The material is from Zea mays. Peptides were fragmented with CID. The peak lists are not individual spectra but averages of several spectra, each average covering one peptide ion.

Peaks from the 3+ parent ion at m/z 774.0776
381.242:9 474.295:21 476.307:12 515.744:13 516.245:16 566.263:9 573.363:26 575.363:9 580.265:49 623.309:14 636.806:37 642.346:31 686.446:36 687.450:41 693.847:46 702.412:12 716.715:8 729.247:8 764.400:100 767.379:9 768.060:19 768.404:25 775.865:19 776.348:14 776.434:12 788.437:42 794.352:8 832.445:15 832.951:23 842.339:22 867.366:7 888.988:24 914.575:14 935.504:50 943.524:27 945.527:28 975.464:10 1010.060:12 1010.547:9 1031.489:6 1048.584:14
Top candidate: GDEEILHVHEIIFSTIDKPK
Confidence: secure
Modified residues: none
Formula: C105H166N26O33
Monoisotopic mass: 2319.2111 Da
Order taken from the database: G1-D2, V8-H9, S14-K20
Peak assignments: [(515.744, "b9^2"), (516.245, "b9^2 iso1"), (580.265, "b10^2"), (636.806, "b11^2"), (716.715, "y18^3"), (768.060, "p-18^3"), (768.404, "p-18^3 iso1"), (776.348, "b7-18"), (788.437, "y7"), (794.352, "b7"), (832.445, "y14^2"), (832.951, "y14^2 iso1"), (888.988, "y15^2"), (935.504, "y8"), (945.527, "y16^2"), (1010.060, "y17^2"), (1010.547, "y17^2 iso1"), (1048.584, "y9")]